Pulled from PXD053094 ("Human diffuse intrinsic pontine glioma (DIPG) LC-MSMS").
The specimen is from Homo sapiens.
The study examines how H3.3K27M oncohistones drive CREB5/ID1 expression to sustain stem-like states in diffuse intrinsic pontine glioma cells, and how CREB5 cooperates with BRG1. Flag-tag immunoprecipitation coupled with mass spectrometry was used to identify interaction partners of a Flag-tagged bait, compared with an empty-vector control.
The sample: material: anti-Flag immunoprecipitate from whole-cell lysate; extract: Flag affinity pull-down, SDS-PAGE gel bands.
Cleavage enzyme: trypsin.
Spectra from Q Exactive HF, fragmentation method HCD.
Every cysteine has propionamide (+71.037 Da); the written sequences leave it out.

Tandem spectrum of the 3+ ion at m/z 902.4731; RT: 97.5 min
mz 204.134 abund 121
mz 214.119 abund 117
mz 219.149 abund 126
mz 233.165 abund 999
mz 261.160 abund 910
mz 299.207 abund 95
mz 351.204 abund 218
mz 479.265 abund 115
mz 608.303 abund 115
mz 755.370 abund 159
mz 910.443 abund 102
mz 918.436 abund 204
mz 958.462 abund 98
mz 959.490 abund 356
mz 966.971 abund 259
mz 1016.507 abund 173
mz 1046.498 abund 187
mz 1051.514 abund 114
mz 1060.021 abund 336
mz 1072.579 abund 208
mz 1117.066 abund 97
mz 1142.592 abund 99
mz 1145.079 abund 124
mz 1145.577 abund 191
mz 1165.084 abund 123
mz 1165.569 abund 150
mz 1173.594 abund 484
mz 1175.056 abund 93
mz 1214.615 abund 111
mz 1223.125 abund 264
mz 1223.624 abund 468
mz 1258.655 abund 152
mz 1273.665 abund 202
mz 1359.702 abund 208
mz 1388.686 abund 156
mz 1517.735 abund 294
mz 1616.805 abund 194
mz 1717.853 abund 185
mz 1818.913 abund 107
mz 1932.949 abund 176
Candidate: IFVGGLSVNTTVEDVKQYFEQFGK (high)
PTMs: none | Molecular formula: C125H189N29O38 | Calculated mass: 2704.3748 Da | Error: +8.4 ppm | Intensity explained: 83% | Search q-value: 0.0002 | Protein's organism: Homo sapiens | Observed mass: 2704.397 Da | Residues whose order the peaks leave open: I1-F2, G5-L6, V15-K16, G23-K24
Peak assignments:
y(2)	204.134
y(3)	351.204
y(4)	479.265
y(5)	608.303
y(6)	755.370
y(7)	918.436
y(8)	1046.498
y(10)	1273.665
y(11)	1388.686
y(12)	1517.735
y(13)	1616.805
y(14)	1717.853
y(15)	1818.913
y(16)	1932.949
y(16)++	966.971
y(17)++	1016.507
y(18)++	1060.021
y(20)++	1145.079
y(21)++	1173.594
y(22)++	1223.125
b(2)	261.160
y(16)-NH3++	958.462
y(18)-NH3++	1051.514
y(21)-NH3++	1165.084
y(22)-NH3++	1214.615
b(11)-NH3	1072.579
a(2)	233.165
int VN	214.119
y(20)++ 13C	1145.577
y(22)++ 13C	1223.624